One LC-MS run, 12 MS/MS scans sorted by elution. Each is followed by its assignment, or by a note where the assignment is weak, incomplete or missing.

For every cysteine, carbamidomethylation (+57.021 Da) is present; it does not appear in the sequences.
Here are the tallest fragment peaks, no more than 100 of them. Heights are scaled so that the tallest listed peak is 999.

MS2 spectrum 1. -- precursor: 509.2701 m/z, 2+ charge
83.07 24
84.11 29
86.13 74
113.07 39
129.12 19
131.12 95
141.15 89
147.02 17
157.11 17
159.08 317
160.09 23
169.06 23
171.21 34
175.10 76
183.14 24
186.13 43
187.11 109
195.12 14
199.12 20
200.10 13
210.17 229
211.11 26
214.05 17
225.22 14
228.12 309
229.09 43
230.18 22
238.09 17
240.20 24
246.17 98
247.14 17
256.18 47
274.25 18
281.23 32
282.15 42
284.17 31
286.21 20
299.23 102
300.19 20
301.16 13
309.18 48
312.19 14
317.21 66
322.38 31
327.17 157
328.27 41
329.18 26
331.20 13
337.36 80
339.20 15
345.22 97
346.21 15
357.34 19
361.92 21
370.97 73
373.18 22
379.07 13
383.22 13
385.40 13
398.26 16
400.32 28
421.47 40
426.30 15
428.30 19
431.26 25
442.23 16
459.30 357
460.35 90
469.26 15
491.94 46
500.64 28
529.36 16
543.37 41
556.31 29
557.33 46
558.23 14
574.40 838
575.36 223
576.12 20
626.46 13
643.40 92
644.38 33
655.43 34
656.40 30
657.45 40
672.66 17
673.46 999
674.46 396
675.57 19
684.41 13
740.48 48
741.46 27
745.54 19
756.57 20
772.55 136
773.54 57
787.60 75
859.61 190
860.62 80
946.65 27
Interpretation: unassigned

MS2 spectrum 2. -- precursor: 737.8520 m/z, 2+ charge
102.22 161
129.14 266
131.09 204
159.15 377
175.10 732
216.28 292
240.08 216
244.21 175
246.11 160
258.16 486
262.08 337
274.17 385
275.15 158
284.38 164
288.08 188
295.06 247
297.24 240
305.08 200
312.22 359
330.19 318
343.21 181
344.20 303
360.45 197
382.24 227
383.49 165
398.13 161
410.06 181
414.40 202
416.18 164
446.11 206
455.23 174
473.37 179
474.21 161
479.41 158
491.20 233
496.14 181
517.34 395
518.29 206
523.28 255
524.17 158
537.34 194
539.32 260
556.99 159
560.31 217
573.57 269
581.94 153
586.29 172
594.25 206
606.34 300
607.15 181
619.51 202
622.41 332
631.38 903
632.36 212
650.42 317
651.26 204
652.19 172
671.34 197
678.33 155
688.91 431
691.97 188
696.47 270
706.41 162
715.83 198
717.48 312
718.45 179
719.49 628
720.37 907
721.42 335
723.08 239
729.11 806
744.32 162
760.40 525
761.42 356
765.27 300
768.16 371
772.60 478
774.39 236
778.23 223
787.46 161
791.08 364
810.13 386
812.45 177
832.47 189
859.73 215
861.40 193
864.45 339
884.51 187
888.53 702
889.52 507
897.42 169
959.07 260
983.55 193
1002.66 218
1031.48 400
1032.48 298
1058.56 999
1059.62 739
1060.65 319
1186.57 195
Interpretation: SAEQGLQENGGVER as its M+1 isotope, very strong, 99%
Modified residues: none
Monoisotopic mass: 1472.6855 Da
Order not fixed by the main ion series: S1-A2, G10-E13
Labelled peaks:
175.10 → y1
517.34 → y5
631.38 → y6
760.40 → y7
888.53 → y8
1058.56 → y10
1186.57 → y11
159.15 → b2
288.08 → b3
416.18 → b4
473.37 → b5
586.29 → b6
983.55 → y9-H2O
398.13 → b4-H2O
455.23 → b5-H2O
696.47 → b7-H2O
131.09 → a2
632.36 → y6 13C
889.52 → y8 13C
1059.62 → y10 13C

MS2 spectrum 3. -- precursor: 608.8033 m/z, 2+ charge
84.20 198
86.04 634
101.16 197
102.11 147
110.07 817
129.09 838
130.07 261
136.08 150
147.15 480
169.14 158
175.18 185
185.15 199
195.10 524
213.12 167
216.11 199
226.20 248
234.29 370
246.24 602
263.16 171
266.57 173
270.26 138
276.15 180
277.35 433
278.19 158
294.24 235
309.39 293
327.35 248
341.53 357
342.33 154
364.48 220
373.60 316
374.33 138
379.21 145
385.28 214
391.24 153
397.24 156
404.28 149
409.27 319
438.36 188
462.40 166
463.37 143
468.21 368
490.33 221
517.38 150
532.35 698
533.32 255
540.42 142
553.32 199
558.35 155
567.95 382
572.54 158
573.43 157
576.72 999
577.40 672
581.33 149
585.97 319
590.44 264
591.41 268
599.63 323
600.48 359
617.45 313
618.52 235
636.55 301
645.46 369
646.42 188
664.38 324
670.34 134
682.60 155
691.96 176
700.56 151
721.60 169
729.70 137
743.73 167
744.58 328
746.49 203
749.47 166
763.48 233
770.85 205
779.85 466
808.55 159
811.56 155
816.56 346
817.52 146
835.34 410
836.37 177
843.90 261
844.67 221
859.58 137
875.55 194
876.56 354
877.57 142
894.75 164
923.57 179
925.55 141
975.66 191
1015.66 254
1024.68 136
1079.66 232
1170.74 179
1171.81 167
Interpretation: HGVN(+0.98)NLLSM(+15.99)SK, strong, 95%
Modified residues: deamidation on N4 and oxidation on M9
Monoisotopic mass: 1215.5918 Da
Order not fixed by the main ion series: N5-L6, S8-M9
Labelled peaks:
147.15 → y1
234.29 → y2
468.21 → y4
581.33 → y5
923.57 → y8
462.40 → y8++
1079.66 → y10
540.42 → y10++
195.10 → b2
294.24 → b3
409.27 → b4
749.47 → b7
129.09 → y1-H2O
276.15 → b3-H2O
391.24 → b4-H2O
599.63 → p-H2O++
86.04 → L/I immonium

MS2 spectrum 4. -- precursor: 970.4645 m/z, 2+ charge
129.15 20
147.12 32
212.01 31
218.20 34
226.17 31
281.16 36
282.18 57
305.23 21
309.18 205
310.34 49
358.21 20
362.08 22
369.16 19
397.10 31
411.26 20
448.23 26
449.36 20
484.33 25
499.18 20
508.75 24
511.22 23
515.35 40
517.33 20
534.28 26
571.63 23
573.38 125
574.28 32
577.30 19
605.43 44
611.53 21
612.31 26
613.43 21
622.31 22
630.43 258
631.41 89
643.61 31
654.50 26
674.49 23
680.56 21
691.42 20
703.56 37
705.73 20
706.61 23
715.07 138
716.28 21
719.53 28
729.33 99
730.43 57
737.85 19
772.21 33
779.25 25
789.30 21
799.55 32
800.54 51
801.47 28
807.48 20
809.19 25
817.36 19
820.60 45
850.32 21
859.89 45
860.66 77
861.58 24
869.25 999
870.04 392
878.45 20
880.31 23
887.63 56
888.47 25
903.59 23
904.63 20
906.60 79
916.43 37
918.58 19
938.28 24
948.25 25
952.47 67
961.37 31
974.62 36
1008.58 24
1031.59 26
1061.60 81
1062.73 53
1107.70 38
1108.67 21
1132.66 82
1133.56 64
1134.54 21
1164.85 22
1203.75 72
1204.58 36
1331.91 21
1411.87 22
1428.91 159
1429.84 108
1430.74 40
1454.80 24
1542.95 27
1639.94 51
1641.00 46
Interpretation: DSPPNPQAASSSAVGPGGGSAK as its M+1 isotope, very strong, 99%
Modified residues: none
Monoisotopic mass: 1937.9079 Da
Order not fixed by the main ion series: D1-S2, P16-G19
Labelled peaks:
147.12 → y1
218.20 → y2
305.23 → y3
573.38 → y7
630.43 → y8
729.33 → y9
800.54 → y10
887.63 → y11
974.62 → y12
1061.60 → y13
1132.66 → y14
1203.75 → y15
1331.91 → y16
1428.91 → y17
715.07 → y17++
1542.95 → y18
1639.94 → y19
820.60 → y19++
869.25 → y20++
807.48 → b8
878.45 → b9
1411.87 → y17-NH3
282.18 → b3-H2O
719.53 → b7-NH3
574.28 → y7 13C
631.41 → y8 13C
730.43 → y9 13C
801.47 → y10 13C
888.47 → y11 13C
1062.73 → y13 13C
1133.56 → y14 13C
1204.58 → y15 13C
1429.84 → y17 13C
1641.00 → y19 13C

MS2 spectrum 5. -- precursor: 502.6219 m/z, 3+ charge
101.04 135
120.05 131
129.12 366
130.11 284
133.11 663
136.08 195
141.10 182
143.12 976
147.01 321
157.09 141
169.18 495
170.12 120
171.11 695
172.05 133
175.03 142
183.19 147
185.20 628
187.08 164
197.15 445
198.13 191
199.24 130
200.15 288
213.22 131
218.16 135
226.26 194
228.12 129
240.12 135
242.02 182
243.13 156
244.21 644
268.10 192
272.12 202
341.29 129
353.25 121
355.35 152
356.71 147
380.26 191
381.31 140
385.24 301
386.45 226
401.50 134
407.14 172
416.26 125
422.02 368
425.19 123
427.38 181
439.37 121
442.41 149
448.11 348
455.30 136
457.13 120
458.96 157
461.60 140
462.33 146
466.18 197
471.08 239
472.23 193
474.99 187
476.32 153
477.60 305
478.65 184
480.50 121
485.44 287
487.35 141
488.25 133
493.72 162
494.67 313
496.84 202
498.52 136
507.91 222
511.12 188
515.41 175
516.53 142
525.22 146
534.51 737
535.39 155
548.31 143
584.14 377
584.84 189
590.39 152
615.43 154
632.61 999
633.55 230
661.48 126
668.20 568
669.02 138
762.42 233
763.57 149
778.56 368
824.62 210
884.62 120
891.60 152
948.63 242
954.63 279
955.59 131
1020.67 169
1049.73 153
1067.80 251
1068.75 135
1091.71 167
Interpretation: AVAPVLAQRPEEPK as its M+1 isotope, very strong, 99%
Modified residues: none
Monoisotopic mass: 1503.8409 Da
Order not fixed by the main ion series: A1-V2, Q8-E12
Labelled peaks:
147.01 → y1
244.21 → y2
442.41 → y7++
954.63 → y8
477.60 → y8++
534.51 → y9++
584.14 → y10++
632.61 → y11++
422.02 → y11+++
668.20 → y12++
171.11 → b2
129.12 → y1-H2O
143.12 → a2
955.59 → y8 13C

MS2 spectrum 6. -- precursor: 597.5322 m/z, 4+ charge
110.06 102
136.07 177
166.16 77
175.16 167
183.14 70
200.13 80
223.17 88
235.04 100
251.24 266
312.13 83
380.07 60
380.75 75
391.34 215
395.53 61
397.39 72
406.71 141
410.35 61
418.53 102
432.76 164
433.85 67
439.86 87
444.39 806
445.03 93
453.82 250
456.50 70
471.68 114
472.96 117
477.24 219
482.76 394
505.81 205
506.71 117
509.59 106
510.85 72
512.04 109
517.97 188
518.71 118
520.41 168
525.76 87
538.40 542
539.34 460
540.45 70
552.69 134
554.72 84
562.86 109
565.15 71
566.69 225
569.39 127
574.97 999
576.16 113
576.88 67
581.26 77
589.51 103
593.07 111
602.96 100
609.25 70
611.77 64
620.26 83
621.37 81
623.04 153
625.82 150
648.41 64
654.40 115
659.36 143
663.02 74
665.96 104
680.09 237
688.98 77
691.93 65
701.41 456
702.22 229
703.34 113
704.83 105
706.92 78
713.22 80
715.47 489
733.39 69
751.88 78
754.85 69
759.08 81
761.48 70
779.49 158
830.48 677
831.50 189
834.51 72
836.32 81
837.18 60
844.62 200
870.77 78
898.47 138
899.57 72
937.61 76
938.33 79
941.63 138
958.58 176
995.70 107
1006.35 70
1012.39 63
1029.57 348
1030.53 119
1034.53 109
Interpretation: LHEN(+0.98)SASDRHPLAQEYFSER, weak, 45%; else LHENSASDR(+0.98)HPLAQEYFSER, very weak, 30%
The peaks do not settle the modification site.
Labelled peaks (top candidate):
175.16 → y1
391.34 → y3
538.40 → y4
701.41 → y5
830.48 → y6
958.58 → y7
1029.57 → y8
688.98 → y11++
251.24 → b2
574.97 → b10++
715.47 → b13++
779.49 → b14++
223.17 → a2
680.09 → b12++ or y11-H2O++
110.06 → H immonium
136.07 → Y immonium
702.22 → y5 13C
831.50 → y6 13C
1030.53 → y8 13C

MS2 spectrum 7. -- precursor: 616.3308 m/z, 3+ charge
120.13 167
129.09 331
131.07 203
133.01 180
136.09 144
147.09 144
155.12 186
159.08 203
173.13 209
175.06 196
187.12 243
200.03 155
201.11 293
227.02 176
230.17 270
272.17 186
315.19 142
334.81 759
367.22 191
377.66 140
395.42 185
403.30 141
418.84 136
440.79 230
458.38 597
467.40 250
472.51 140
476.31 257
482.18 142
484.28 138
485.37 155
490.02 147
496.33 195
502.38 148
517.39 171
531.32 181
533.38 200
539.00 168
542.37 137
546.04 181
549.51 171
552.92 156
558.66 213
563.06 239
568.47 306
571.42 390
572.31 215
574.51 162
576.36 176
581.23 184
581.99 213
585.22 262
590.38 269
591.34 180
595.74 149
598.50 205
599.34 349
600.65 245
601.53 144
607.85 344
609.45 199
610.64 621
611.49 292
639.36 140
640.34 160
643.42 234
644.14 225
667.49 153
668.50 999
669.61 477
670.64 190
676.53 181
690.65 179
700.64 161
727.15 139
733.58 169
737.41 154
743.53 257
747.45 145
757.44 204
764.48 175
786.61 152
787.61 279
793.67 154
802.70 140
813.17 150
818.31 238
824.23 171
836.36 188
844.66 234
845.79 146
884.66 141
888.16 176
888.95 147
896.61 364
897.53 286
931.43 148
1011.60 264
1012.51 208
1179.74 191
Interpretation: AEGHTLKVN(+0.98)GGNPLSVPR, strong, 95%
Modified residues: deamidation on N9
Monoisotopic mass: 1845.9697 Da
Order not fixed by the main ion series: A1-E2, G3-H4, S15-V16, P17-R18
Labelled peaks:
272.17 → y2
458.38 → y4
571.42 → y5
668.50 → y6
334.81 → y6++
896.61 → y9
1011.60 → y10
676.53 → y13++
727.15 → y14++
824.23 → y16++
201.11 → b2
496.33 → b5
609.45 → b6
737.41 → b7
418.84 → b8++
476.31 → b9++
533.38 → b11++
1179.74 → b12
590.38 → b12++
764.48 → y7-H2O
173.13 → a2
230.17 → a3
367.22 → a4
610.64 → p-H2O+++
669.61 → y6 13C
1012.51 → y10 13C

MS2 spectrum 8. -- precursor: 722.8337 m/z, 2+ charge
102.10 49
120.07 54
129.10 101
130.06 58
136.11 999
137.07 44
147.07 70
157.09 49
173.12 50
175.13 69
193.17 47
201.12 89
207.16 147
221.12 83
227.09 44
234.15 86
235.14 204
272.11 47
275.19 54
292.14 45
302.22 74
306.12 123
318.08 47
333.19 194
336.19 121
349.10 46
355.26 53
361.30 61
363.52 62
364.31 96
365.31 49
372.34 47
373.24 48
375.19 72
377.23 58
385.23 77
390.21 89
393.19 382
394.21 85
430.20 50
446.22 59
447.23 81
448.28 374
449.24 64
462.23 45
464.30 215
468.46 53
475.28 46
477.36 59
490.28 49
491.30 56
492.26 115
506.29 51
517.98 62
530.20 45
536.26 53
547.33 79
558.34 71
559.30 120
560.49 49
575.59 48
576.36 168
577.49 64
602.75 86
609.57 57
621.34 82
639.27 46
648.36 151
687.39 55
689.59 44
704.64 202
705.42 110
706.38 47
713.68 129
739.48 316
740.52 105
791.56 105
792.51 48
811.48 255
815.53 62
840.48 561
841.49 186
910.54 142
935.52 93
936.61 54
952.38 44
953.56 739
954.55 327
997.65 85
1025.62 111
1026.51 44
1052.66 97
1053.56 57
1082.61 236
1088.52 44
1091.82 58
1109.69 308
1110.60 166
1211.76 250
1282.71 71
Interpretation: DGYGVLTYQN(+0.98)GEK, strong, 95%
Modified residues: deamidation on N10
Monoisotopic mass: 1443.6518 Da
Order not fixed by the main ion series: D1-G2, G11-E12
Labelled peaks:
147.07 → y1
333.19 → y3
448.28 → y4
576.36 → y5
739.48 → y6
840.48 → y7
953.56 → y8
477.36 → y8++
1052.66 → y9
1109.69 → y10
173.12 → b2
336.19 → b3
393.19 → b4
492.26 → b5
706.38 → b7
997.65 → b9
129.10 → y1-H2O
430.20 → y4-H2O
558.34 → y5-H2O
559.30 → y5-NH3
935.52 → y8-H2O
375.19 → b4-H2O
464.30 → a5
136.11 → Y immonium
394.21 → b4 13C
449.24 → y4 13C
560.49 → y5-NH3 13C
577.49 → y5 13C
740.52 → y6 13C
841.49 → y7 13C
954.55 → y8 13C
1053.56 → y9 13C
1110.60 → y10 13C

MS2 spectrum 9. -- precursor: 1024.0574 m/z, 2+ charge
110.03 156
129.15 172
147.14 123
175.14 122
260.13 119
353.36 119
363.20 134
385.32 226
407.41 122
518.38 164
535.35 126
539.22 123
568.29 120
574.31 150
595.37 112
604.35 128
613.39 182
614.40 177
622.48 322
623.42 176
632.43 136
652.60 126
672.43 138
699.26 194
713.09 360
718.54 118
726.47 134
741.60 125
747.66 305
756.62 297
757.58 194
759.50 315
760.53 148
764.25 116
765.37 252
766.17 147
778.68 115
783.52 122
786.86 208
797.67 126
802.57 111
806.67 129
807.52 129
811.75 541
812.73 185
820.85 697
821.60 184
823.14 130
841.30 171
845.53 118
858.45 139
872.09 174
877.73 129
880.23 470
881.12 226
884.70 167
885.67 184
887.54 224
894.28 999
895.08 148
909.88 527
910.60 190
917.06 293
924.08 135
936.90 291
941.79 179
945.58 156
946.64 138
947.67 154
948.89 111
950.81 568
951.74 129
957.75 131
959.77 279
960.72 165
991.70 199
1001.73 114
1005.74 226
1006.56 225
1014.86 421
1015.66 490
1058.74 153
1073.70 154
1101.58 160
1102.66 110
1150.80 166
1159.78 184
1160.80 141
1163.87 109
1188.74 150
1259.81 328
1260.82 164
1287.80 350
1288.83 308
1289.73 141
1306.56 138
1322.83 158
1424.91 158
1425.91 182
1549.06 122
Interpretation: LDRLPYETISVHSQFLK as its M+1 isotope, very strong, 99%
Modified residues: none
Monoisotopic mass: 2045.0946 Da
Order not fixed by the main ion series: L1-D2, L4-P5, Y6-E7
Labelled peaks:
147.14 → y1
407.41 → y3
535.35 → y4
622.48 → y5
759.50 → y6
858.45 → y7
945.58 → y8
1058.74 → y9
1159.78 → y10
726.47 → y12++
909.88 → y15++
385.32 → b3
595.37 → b5
887.54 → b7
1188.74 → b10
1287.80 → b11
1424.91 → b12
713.09 → b12++
820.85 → b14++
894.28 → b15++
950.81 → b16++
129.15 → y1-H2O
518.38 → y4-NH3
1073.70 → a9
1014.86 → p-H2O++
110.03 → H immonium
760.53 → y6 13C
1160.80 → y10 13C

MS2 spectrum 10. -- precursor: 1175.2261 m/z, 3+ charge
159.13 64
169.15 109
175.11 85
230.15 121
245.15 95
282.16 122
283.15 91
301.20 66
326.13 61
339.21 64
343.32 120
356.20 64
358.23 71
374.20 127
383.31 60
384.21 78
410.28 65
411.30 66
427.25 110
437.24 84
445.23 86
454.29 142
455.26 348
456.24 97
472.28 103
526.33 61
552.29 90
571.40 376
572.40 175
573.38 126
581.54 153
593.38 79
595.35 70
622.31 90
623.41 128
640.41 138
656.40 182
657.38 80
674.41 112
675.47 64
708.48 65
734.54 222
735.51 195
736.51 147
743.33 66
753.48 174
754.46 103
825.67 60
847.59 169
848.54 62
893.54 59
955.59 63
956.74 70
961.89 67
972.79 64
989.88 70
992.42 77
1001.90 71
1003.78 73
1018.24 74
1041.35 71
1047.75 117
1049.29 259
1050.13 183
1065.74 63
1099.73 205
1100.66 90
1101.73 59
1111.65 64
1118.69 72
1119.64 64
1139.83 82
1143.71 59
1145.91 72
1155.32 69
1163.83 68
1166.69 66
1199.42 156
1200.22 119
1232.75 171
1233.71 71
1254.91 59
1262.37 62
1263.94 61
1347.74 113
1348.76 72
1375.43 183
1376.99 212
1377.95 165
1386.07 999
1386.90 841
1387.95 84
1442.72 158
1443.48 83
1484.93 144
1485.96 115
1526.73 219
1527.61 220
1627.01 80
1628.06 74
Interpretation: TGAAGNPALPFEAQTPEEDAAHDN(+0.98)ASILYPMPAR, weak, 45%; else TGAAGNPALPFEAQTPEEDAAHDNASILYPMPAR as its M+1 isotope, very weak, 25%; else TGAAGNPALPFEAQ(+0.98)TPEEDAAHDNASILYPMPAR, very weak, 15%
A deamidated peptide is hard to tell from a heavier isotope of the unmodified one.
Labelled peaks (top candidate):
175.11 → y1
343.32 → y3
571.40 → y5
734.54 → y6
847.59 → y7
1047.75 → y9
1118.69 → y10
1386.07 → y25++
1442.72 → y26++
1526.73 → y28++
159.13 → b2
230.15 → b3
301.20 → b4
358.23 → b5
472.28 → b6
640.41 → b8
753.48 → b9
454.29 → b6-H2O
455.26 → b6-NH3
552.29 → b7-NH3
622.31 → b8-H2O
623.41 → b8-NH3
456.24 → b6-NH3 13C
572.40 → y5 13C
754.46 → b9 13C
848.54 → y7 13C
1119.64 → y10 13C

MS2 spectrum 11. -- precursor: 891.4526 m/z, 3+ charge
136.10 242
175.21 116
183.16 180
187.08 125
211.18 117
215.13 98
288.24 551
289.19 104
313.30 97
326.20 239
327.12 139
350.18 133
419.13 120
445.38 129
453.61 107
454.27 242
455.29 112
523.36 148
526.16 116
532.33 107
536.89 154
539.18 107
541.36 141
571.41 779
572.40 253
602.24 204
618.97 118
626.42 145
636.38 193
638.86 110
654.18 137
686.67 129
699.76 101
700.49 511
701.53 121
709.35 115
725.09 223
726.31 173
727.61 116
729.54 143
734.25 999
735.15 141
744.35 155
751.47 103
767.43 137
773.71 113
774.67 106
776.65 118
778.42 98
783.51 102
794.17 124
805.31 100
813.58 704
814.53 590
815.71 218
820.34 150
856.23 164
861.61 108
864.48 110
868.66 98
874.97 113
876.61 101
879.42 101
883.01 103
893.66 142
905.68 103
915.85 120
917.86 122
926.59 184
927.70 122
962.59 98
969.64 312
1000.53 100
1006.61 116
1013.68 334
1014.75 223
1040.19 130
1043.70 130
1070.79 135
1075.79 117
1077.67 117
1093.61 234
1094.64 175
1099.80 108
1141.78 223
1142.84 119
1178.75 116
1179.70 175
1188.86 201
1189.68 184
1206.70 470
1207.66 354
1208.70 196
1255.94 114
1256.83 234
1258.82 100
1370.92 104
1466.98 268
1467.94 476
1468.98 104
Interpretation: ENTKGN(+0.98)VYEGIPLDQSILEPADLR, moderate, 80%; else EN(+0.98)TKGNVYEGIPLDQSILEPADLR, very weak, 10%
The peaks do not settle the modification site.
Labelled peaks (top candidate):
175.21 → y1
288.24 → y2
571.41 → y5
700.49 → y6
813.58 → y7
926.59 → y8
1013.68 → y9
1141.78 → y10
1256.83 → y11
1466.98 → y13
734.25 → y13++
1093.61 → b10
1206.70 → b11
136.10 → Y immonium
572.40 → y5 13C
701.53 → y6 13C
927.70 → y8 13C
1094.64 → b10 13C
1142.84 → y10 13C
1207.66 → b11 13C

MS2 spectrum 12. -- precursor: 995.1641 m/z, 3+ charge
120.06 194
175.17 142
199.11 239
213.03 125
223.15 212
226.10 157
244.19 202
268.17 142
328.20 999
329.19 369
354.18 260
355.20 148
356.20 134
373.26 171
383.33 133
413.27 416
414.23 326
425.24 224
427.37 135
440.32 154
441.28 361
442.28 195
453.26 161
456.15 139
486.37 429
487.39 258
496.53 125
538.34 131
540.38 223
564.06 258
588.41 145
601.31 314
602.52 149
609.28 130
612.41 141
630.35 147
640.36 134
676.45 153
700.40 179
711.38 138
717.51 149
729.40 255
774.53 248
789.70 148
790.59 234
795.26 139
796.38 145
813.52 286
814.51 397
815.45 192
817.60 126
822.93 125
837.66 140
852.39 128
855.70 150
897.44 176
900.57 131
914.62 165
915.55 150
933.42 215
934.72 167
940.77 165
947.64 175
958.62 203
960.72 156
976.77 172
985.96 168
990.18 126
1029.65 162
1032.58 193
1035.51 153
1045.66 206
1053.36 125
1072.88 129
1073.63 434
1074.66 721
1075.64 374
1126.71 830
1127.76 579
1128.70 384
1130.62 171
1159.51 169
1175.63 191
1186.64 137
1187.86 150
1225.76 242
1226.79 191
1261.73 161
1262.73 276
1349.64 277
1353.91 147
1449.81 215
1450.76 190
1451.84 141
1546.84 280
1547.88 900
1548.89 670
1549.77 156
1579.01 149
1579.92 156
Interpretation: SGAAVEDVPSSAFVSPQQVPESIFTASFK as its M+1 isotope, strong, 90%
Modified residues: none
Monoisotopic mass: 2981.4658 Da
Order not fixed by the main ion series: S1-D7, P9-S10, S11-S15, P16-Q17, F24-K29
Labelled peaks:
700.40 → y6
813.52 → y7
900.57 → y8
1029.65 → y9
1126.71 → y10
564.06 → y10++
1225.76 → y11
1353.91 → y12
1579.01 → y14
1035.51 → y19++
630.35 → b7
729.40 → b8
612.41 → b7-H2O
711.38 → b8-H2O
120.06 → F immonium
1226.79 → y11 13C
1579.92 → y14 13C

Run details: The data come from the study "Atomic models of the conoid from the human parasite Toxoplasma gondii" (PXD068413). The specimen is from Toxoplasma gondii. Proteins were proteolysed with trypsin. Instrument: Orbitrap Eclipse. Fragment masses are of low resolution, good to about 0.5 m/z.